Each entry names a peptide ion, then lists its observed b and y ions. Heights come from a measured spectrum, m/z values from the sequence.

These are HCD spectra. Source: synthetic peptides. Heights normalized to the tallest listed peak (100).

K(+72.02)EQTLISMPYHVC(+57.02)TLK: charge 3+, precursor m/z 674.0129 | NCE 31
147.1128	100	y1+
260.1969	18	y2+
280.1397	11	b4++
330.1660	84	b2+
361.2445	7	y3+
393.2238	16	b6++
436.7398	9	b7++
458.2245	63	b3+
550.7864	5	b9++
559.2722	29	b4+
618.2992	7	y10++
632.3181	7	b10++
672.3563	50	b5+
785.4404	9	b6+
872.4724	9	b7+
880.9210	13	b14++
1003.5129	5	b8+
1017.5186	5	y8+
1100.5657	1	b9+

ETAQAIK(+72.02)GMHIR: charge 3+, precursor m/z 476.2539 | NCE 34
175.1190	43	y1+
213.1346	6	y3++
231.0975	5	b2+
288.2030	14	y2+
307.1656	6	y5++
407.2236	41	y6++
407.7189	17	b7++
425.2619	29	y3+
463.7657	15	y7++
499.2842	9	y8++
501.2303	1	b5+
556.3024	11	y4+
613.3239	100	y5+
614.3144	31	b6+
813.4399	69	y6+
814.4305	30	b7+
926.5240	18	y7+
997.5612	19	y8+

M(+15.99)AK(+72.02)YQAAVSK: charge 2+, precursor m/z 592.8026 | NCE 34
147.1128	27	y1+
219.0798	15	b2+
234.1448	70	y2+
333.2133	24	y3+
355.6625	3	b5++
391.1811	3	b6++
404.2504	23	y4+
419.1959	59	b3+
475.2875	38	y5+
483.7664	8	y8++
519.2849	2	y9++
582.2592	5	b4+
603.3461	31	y6+
710.3178	4	b5+
766.4094	100	y7+
781.3549	6	b6+
852.3920	5	b7+
966.5255	43	y8+
1037.5626	15	y9+

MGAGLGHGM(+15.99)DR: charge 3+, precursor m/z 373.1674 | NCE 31
175.1190	26	y1+
189.0692	18	b2+
247.6050	1	y4++
260.1064	5	b3+
290.1459	3	y2+
312.6497	15	b7++
316.1345	31	y5++
344.6452	24	y6++
401.1872	12	y7++
429.6980	37	y8++
430.2119	37	b5+
437.1813	1	y3+
465.2165	34	y9++
472.1917	1	b10++
493.7273	100	y10++
624.2922	29	b7+
631.2617	16	y5+
688.2831	40	y6+
801.3672	2	y7+
858.3887	6	y8+

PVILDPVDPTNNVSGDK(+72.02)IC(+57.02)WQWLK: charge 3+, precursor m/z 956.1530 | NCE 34
147.1128	40	y1+
197.1284	100	b2+
260.1969	34	y2+
310.2125	70	b3+
423.2966	19	b4+
446.2762	33	y3+
538.3235	88	b5+
574.3348	27	y4+
635.3763	43	b6+
734.4447	21	b7+
760.4141	23	y5+
849.4716	69	b8+
960.9673	9	y15++
1047.5721	7	b10+
1161.6150	9	b11+
1275.6580	14	b12+
1405.6932	8	y10+

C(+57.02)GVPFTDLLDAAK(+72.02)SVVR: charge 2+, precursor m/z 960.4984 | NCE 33
175.1190	19	y1+
274.1874	2	y2+
373.2558	3	y3+
460.2878	13	y4+
660.4039	11	y5+
731.4410	20	y6+
802.4781	33	y7+
917.5051	58	y8+
1030.5891	49	y9+
1143.6732	27	y10+
1258.7002	32	y11+
1359.7478	51	y12+
1506.8163	19	y13+
1603.8690	100	y14+

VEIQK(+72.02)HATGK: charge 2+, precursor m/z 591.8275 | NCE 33
147.1128	13	y1+
204.1343	24	y2+
229.1183	100	b2+
305.1819	25	y3+
342.2024	9	b3+
376.2191	24	y4+
421.2299	13	y7++
470.2609	5	b4+
490.2640	1	b8++
513.2780	41	y5+
518.7747	1	b9++
542.2933	24	y9++
670.3770	6	b5+
713.3940	52	y6+
807.4359	7	b6+
841.4526	55	y7+
878.4730	10	b7+
954.5367	79	y8+
979.5207	7	b8+
1036.5422	3	b9+
1083.5793	16	y9+

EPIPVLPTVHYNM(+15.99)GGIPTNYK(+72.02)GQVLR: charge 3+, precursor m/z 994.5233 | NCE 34
175.1190	12	y1+
227.1026	14	b2+
288.2030	3	y2+
340.1867	5	b3+
387.2714	3	y3+
437.2395	1	b4+
515.3300	2	y4+
536.3079	1	b5+
572.3515	15	y5+
624.3408	12	y10++
649.3920	1	b6+
772.4676	11	y6+
935.5309	9	y7+
1018.5046	4	y17++
1049.5739	13	y8+
1118.5626	1	y19++
1150.6215	9	y9+
1167.0890	12	y20++
1223.6310	3	y21++
1247.6743	100	y10+
1321.6917	8	y23++
1360.7260	3	b12+
1360.7583	3	y11+
1417.7798	3	y12+
1474.8013	10	y13+
1621.8043	1	b15+
1621.8367	1	y14+
1735.8796	4	y15+
1898.9429	2	y16+

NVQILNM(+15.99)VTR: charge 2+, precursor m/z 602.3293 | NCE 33
175.1190	36	y1+
214.1186	53	b2+
276.1666	31	y2+
318.6603	3	y5++
342.1772	72	b3+
375.2024	4	y6++
375.2350	16	y3+
431.7444	6	y7++
455.2613	21	b4+
522.2704	12	y4+
636.3134	55	y5+
749.3975	100	y6+
862.4815	80	y7+
990.5401	90	y8+

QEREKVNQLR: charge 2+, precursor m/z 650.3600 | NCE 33
175.1190	100	y1+
258.1085	32	b2+
288.2030	8	y2+
414.2096	6	b3+
416.2616	14	y3+
530.3045	19	y4+
770.4155	10	b6+
884.4584	19	b7+
1012.5170	35	b8+
1125.6011	19	b9+

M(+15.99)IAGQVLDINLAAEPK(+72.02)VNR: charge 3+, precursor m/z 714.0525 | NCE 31
175.1190	91	y1+
261.1267	6	b2+
289.1619	13	y2+
294.6768	4	y4++
332.1638	12	b3+
343.2032	35	y5++
388.2303	7	y3+
517.2439	5	b5+
535.3036	4	y9++
588.3464	2	y4+
616.3123	17	b6+
685.3992	100	y5+
729.3964	9	b7+
814.4418	23	y6+
844.4233	30	b8+
885.4789	54	y7+
956.5160	34	y8+
957.5074	41	b9+
983.5193	3	b18++
1069.6000	7	y9+
1071.5503	15	b10+
1183.6429	10	y10+
1184.6344	3	b11+
1296.7271	1	y11+
1455.7512	2	b14+

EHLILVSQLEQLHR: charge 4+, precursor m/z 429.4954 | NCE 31
134.0580	1	b2++
175.1190	64	y1+
213.1346	3	y3++
247.1421	3	b4++
265.8206	2	y6+++
267.1088	49	b2+
277.1639	11	y4++
303.6841	3	b5++
312.1779	56	y2+
337.5174	5	y8+++
341.6852	8	y5++
353.2183	2	b6++
370.5403	2	y9+++
380.1928	100	b3+
398.2272	35	y6++
425.2619	35	y3+
462.2565	13	y7++
493.2769	88	b4+
505.7725	80	y8++
553.3205	49	y4+
555.3067	21	y9++
606.3610	90	b5+
668.3908	1	y11++
682.3631	71	y5+
702.3983	2	b12++
705.4294	12	b6+
792.4614	1	b7+
795.4471	63	y6+
920.5200	1	b8+
923.5057	3	y7+
1010.5378	1	y8+

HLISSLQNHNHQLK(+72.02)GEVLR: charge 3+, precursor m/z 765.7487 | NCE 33
175.1190	21	y1+
251.1503	100	b2+
288.2030	12	y2+
364.2343	14	b3+
573.3355	15	y5+
701.8811	7	y11++
758.9026	10	y12++
773.4516	13	y6+
886.5356	17	y7+
922.9899	7	y15++
966.5059	52	y16++
1023.0480	94	y17++
1079.5900	26	y18++
1151.6531	29	y9+
1265.6960	13	y10+
1402.7550	10	y11+

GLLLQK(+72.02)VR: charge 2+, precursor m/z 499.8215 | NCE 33
171.1128	31	b2+
175.1190	55	y1+
274.1874	16	y2+
284.1969	32	b3+
358.2267	4	y5++
474.3035	32	y3+
602.3621	100	y4+
715.4461	82	y5+
828.5302	46	y6+